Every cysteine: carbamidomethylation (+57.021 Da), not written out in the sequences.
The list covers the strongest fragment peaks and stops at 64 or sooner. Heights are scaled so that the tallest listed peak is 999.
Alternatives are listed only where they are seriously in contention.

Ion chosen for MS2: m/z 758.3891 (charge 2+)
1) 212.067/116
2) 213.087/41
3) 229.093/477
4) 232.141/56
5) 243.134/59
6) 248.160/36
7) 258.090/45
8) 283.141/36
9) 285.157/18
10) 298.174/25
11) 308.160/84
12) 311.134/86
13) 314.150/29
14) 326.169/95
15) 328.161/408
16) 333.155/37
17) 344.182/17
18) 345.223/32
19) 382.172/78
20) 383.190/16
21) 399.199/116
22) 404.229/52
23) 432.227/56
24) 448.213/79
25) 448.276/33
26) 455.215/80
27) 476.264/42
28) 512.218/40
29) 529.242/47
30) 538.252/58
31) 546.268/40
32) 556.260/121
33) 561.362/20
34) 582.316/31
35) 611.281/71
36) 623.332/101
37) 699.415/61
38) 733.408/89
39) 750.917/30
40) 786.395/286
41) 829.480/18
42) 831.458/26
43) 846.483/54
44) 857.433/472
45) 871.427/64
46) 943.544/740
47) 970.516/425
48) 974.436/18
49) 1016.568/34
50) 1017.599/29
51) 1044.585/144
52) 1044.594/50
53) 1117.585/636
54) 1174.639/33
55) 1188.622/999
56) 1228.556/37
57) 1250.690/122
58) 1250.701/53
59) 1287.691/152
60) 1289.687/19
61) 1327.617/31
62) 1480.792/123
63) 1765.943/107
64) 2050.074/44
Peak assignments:
mz,ion
232.141,y(2)
345.223,y(3)
476.264,y(4)
623.332,y(5)
786.395,y(6)
857.433,y(7)
970.516,y(8)
1117.585,y(9)
1188.622,y(10)
1287.691,y(11)
229.093,b(2)
328.161,b(3)
399.199,b(4)
546.268,b(5)
212.067,b(2)-NH3
311.134,b(3)-NH3
382.172,b(4)-NH3
529.242,b(5)-NH3
285.157,internal-NVA
432.227,internal-NVAF
Peptide candidates: {"NNVAFLAYFMLGR": "firm"}
Mods: none; Precursor mass error: -4.5 ppm; Intensity explained: 61%; Bond coverage: 10 of 12; Protein: Coatomer subunit beta' (NEMVEDRAFT_v1g239070, A7RL77); Protein positions: 724-736; Taxon: Nematostella vectensis

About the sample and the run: Taxon: Nematostella vectensis. Proteins were cut into peptides with trypsin. Which instrument? Q Exactive. Fragments with a clear isotope pattern were recalculated as singly charged ions.